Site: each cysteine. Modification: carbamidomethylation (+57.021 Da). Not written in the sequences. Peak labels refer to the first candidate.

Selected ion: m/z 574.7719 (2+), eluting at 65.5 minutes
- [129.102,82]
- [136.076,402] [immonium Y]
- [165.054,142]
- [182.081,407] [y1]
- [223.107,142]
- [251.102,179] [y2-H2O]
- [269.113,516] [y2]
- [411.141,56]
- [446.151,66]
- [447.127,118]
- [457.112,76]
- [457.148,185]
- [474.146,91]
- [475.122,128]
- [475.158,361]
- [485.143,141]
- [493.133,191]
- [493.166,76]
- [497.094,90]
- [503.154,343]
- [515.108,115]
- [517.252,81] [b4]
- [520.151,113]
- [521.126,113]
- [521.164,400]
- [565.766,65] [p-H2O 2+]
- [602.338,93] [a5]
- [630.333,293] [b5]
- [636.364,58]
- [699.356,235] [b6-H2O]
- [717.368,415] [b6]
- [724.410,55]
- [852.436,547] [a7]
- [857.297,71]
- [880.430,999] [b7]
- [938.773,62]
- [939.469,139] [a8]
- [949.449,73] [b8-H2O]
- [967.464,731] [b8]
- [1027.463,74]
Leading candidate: SRSWLSYSY, confident
Molecular formula: C53H73N13O16; Bond coverage: 5 of 8; Protein: Splicing factor 3B subunit 3 (SF3B3, Q15393); Taxon: Homo sapiens; Neutral mass: 1147.529 Da; Stretches of unproven order: S1-W4

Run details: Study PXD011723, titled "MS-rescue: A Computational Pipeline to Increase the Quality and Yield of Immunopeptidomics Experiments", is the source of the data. The sample originates from Homo sapiens. Peptides analyzed as is, no protease digest. The spectra were recorded on Orbitrap Fusion Lumos.